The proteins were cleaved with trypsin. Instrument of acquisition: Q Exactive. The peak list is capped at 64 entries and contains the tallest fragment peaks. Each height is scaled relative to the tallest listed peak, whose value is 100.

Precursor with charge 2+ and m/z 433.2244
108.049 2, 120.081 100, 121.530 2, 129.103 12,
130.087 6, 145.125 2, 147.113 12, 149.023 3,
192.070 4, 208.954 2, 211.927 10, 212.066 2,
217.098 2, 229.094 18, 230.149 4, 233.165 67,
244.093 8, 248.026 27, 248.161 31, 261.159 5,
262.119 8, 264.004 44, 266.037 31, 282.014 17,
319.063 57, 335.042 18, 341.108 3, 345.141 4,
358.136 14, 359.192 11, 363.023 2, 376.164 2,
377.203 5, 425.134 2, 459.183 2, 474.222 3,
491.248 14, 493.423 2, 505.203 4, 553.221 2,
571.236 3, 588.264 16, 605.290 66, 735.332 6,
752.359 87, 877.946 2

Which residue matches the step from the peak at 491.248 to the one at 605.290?
Delta = 114.042; match: asparagine (N) (residue mass 114.043).

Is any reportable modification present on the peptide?
No, none.

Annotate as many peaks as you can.
147.113 → y1 +K
248.161 → y2 +T
377.203 → y3 +E
491.248 → y4 +N
605.290 → y5 +N
752.359 → y6 +F
261.159 → b2 +IF
129.103 → y1-H2O
130.087 → y1-NH3
230.149 → y2-H2O
359.192 → y3-H2O
474.222 → y4-NH3
588.264 → y5-NH3
735.332 → y6-NH3
233.165 → a2
229.094 → NN internal
244.093 → NE internal
262.119 → FN internal
345.141 → NET internal
358.136 → NNE internal
376.164 → FNN internal
459.183 → NNET internal
505.203 → FNNE internal
120.081 → Imm-F

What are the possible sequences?
#1 IFNNETK, firm, 99%

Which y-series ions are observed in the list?
y1, y2, y3, y4, y5 and y6.

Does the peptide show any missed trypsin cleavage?
Count: 0.

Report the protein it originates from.
Putative tRNA-binding protein YtpR (ytpR, O34943), residues 37 to 43.